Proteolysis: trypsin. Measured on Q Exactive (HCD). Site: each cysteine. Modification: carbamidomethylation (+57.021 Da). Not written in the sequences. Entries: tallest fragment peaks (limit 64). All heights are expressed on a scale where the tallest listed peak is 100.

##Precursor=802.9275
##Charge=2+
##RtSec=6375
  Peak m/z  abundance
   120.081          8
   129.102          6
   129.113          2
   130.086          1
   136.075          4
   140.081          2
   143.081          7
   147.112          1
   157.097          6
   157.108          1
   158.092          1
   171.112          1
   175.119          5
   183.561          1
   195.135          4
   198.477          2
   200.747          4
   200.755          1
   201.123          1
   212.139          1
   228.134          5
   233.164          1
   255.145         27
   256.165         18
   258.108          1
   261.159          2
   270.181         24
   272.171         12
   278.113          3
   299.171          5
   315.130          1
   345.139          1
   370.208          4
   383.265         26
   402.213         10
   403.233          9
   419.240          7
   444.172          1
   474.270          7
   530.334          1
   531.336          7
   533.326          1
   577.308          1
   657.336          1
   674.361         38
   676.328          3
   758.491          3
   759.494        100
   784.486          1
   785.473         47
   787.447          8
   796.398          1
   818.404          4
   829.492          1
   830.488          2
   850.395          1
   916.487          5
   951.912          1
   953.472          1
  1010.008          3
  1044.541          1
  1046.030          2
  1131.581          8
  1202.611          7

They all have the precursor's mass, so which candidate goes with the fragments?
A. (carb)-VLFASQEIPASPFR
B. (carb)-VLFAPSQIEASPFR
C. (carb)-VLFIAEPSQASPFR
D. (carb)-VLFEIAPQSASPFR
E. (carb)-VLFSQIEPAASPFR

(carb)-VLFASQEIPASPFR, candidate A.

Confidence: 85%
Assignments: 120.081 [immonium F], 129.113 [immonium R], 143.081 [b1], 157.108 [y1-H2O], 158.092 [y1-NH3], 175.119 [y1], 256.165 [b2], 345.139 [int(SQE)], 402.213 [y3-NH3], 403.233 [b3], 419.240 [y3], 474.270 [b4], 577.308 [y5], 657.336 [y6-NH3], 674.361 [y6], 787.447 [y7], 818.404 [b7], 916.487 [y8], 1044.541 [y9], 1131.581 [y10], 1202.611 [y11]